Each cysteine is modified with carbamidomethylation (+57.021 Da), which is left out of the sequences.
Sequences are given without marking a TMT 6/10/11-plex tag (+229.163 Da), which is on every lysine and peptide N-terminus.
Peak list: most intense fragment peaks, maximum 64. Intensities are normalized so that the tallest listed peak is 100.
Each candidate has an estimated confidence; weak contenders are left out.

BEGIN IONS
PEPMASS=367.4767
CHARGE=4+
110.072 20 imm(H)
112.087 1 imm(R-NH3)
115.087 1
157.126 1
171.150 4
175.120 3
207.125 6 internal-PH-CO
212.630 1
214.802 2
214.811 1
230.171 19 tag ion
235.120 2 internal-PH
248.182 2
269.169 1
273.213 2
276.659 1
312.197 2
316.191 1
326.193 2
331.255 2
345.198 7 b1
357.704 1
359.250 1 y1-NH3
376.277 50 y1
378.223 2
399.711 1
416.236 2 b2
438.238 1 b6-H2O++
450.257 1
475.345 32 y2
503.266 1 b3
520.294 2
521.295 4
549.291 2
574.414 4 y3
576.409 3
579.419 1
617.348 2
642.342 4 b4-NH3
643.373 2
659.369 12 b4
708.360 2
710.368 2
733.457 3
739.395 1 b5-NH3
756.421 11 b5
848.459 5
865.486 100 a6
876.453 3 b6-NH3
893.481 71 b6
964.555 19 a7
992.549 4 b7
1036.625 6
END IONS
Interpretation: DASRPHVVK
Match confidence: 99%
Theoretical neutral mass: 1465.8771 Da | Share of listed intensity explained: 85% | From protein: Growth factor receptor-bound protein 7 (GRB7, Q14451) | Measured neutral mass: 1465.878 Da

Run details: Sample: Homo sapiens. The sample: strain: iPSC line with NKX2-1 GFP and SFTPC tdTomato reporters; material: iPSC-derived alveolar epithelial type 2 cells; genotype: doxycycline-inducible KRAS G12D in AAVS1; extract: whole proteome; tmt mix: doxycycline vs vehicle. Enzymatic digestion was performed using trypsin. The measurements were made on Q Exactive HF-X. Where isotope peaks gave a fragment's charge, it was converted to its singly charged m/z.